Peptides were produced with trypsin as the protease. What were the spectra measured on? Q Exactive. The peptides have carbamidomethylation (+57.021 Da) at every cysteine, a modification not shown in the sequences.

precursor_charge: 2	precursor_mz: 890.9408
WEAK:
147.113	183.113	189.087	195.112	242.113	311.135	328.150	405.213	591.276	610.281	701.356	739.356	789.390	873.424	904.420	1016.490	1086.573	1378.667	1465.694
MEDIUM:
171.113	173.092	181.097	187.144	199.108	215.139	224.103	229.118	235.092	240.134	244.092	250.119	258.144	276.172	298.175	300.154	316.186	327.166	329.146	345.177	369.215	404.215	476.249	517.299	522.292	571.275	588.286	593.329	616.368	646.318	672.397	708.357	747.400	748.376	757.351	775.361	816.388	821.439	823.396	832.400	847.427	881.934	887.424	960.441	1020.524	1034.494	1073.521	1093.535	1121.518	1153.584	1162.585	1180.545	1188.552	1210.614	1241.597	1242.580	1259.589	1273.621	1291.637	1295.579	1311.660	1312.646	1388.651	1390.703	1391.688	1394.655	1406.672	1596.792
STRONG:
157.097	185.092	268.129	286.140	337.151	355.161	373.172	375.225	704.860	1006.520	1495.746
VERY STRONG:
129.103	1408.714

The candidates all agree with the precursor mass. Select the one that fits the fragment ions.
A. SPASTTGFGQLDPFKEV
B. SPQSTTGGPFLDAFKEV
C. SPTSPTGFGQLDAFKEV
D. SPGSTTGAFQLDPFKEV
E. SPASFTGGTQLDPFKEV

Choice C (SPTSPTGFGQLDAFKEV).

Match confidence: 99%
What each peak is: {"375.225": "y3", "522.292": "y4", "593.329": "y5", "708.357": "y6", "821.439": "y7", "1006.520": "y9", "1153.584": "y10", "1210.614": "y11", "1311.660": "y12", "1408.714": "y13", "704.860": "y13++", "1495.746": "y14", "748.376": "y14++", "1596.792": "y15", "847.427": "y16++", "185.092": "b2", "286.140": "b3", "373.172": "b4", "571.275": "b6", "775.361": "b8", "960.441": "b10", "1073.521": "b11", "1188.552": "b12", "1259.589": "b13", "1406.672": "b14", "229.118": "y2-H2O", "1390.703": "y13-H2O", "1391.688": "y13-NH3", "268.129": "b3-H2O", "355.161": "b4-H2O", "610.281": "b7-H2O", "757.351": "b8-H2O", "1388.651": "b14-H2O", "823.396": "b16-H2O++", "157.097": "a2", "258.144": "a3", "345.177": "a4", "1378.667": "a14", "881.934": "p-H2O++", "171.113": "PT-CO internal", "181.097": "PT-H2O internal", "189.087": "TS internal", "199.108": "PT internal", "276.172": "FK internal", "300.154": "LDA internal", "405.213": "FKE internal", "476.249": "AFKE internal", "588.286": "PTGFGQ internal", "1312.646": "y12 M+1"}